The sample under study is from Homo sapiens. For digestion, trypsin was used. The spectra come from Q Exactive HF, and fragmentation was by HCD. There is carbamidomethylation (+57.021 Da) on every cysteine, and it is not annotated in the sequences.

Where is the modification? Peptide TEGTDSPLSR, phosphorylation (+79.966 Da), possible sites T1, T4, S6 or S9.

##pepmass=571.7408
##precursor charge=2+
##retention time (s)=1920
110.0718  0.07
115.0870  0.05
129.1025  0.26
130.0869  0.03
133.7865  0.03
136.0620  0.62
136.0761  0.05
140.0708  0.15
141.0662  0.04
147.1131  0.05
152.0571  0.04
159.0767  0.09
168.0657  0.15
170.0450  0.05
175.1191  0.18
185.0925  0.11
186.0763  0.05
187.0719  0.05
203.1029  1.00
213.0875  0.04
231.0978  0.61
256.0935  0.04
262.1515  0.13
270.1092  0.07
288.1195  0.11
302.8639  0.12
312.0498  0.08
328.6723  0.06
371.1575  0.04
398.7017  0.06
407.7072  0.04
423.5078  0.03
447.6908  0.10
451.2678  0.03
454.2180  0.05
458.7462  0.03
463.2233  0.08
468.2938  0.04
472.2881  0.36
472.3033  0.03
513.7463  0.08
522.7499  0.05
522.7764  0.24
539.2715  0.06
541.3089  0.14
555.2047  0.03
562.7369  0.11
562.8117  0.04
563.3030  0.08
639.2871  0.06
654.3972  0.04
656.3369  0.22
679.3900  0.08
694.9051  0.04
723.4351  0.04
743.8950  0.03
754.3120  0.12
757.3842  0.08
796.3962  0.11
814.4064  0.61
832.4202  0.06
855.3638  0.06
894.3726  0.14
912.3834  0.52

Compatible with y5+ at 639.2871 and y6+ at 754.3120: S6. Not compatible: T4. Supporting ion data: y2+ at 262.1515 and y4+ at 472.2881. Fit: S6, not S9. Putting the modification on S6 matches b2+ at 231.0978, y6+ at 754.3120 and y8+ at 912.3834; putting it on T1 does not. It is on S6, making the peptide TEGTDS[Phospho]PLSR.

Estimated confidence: firm, 99%
Explained peaks: 141.0662 GT-H2O internal, 159.0767 GT internal, 175.1191 y1+, 187.0719 EG internal, 203.1029 a2+, 213.0875 b2-H2O+, 231.0978 b2+, 262.1515 y2+, 270.1092 b3-H2O+, 288.1195 b3+, 328.6723 y6-H3PO4++, 371.1575 b4-H2O+, 407.7072 y8-H3PO4++, 447.6908 y8-H2O++, 472.2881 y4+, 522.7499 p-H3PO4++, 541.3089 y5-H3PO4+, 562.7369 p-H2O++, 639.2871 y5+, 656.3369 y6-H3PO4+, 754.3120 y6+, 757.3842 y7-H3PO4+, 814.4064 y8-H3PO4+, 855.3638 y7+, 894.3726 y8-H2O+, 912.3834 y8+